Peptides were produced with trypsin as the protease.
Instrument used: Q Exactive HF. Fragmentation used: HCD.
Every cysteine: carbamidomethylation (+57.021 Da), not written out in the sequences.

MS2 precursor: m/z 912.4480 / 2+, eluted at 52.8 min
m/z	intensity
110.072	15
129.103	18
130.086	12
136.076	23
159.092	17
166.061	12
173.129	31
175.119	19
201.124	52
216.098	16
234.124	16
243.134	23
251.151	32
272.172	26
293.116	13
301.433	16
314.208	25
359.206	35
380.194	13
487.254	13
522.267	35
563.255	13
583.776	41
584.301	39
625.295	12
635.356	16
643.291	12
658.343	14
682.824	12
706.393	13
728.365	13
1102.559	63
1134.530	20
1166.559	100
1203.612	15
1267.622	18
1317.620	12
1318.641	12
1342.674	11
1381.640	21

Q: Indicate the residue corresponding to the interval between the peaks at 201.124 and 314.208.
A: They sit 113.084 apart, and that matches leucine or isoleucine (L/I) (residue mass 113.084).

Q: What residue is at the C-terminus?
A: Arginine (R).

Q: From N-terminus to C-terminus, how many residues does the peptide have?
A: Its length is 16 residues.

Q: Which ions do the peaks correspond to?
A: 175.119: y1 +R; 272.172: y2 +P; 359.206: y3 +S; 522.267: y4 +Y; 635.356: y5 +I; 706.393: y6 +A; 1166.559: y10; 583.776: y10²⁺; 1267.622: y11 +T; 1381.640: y12 +N; 201.124: b2 +SI; 314.208: b3 +L; 658.343: b6 +ENT; 1102.559: y10-CH4SO; 1203.612: y11-CH4SO; 625.295: y11-H2O²⁺; 682.824: y12-NH3²⁺; 173.129: a2; 216.098: NT internal; 243.134: LE internal; 136.076: Y immonium

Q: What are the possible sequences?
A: SILENTPM(+15.99)DTAIYSPR
Est. probability: 0.99

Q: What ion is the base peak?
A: Peak m/z 1166.559 -> y10: the last 10 residues (PMDTAIYSPR), charge 1+.

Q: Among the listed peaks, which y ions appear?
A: y1, y2, y3, y4, y5, y6, y10, y11 and y12.